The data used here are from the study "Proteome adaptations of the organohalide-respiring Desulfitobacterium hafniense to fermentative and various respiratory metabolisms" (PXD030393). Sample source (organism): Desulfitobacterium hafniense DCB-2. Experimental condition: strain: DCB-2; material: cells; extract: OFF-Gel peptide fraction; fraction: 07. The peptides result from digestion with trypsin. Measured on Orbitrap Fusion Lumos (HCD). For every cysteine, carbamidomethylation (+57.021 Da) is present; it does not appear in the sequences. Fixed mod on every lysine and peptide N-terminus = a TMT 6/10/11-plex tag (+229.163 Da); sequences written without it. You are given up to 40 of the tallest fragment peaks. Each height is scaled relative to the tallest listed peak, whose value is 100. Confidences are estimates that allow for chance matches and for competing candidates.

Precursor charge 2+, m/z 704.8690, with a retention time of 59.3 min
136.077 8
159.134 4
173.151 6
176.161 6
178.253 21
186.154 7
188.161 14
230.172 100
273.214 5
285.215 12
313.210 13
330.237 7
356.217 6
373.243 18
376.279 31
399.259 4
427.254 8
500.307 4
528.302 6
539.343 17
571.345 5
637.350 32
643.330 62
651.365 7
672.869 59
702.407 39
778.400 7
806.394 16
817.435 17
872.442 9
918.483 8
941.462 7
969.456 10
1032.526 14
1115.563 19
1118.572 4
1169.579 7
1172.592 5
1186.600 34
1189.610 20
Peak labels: intact tag at 230.172, b4-CH4SO at 643.330, parent-CH4SO 2+ at 672.869, y3 at 702.407, y1 at 376.279, y2 at 539.343, y4 at 817.435, b5-CH4SO at 806.394, y6 at 1032.526, b6-CH4SO at 969.456, Imm-Y at 136.077, y5 at 918.483, b2-CH4SO at 427.254, b3-CH4SO at 528.302
Top hit: M(+15.99)NTDYYK - 0.99
Elemental formula: C57[13C]8H99N11[15N]2O19S
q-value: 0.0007
Protein: Uncharacterized protein (Dhaf_3884, B8FSB2)
Protein positions: 1-7
Protein's organism: Desulfitobacterium hafniense
Measured neutral mass: 1407.723 Da
Order not fixed by the main ion series: none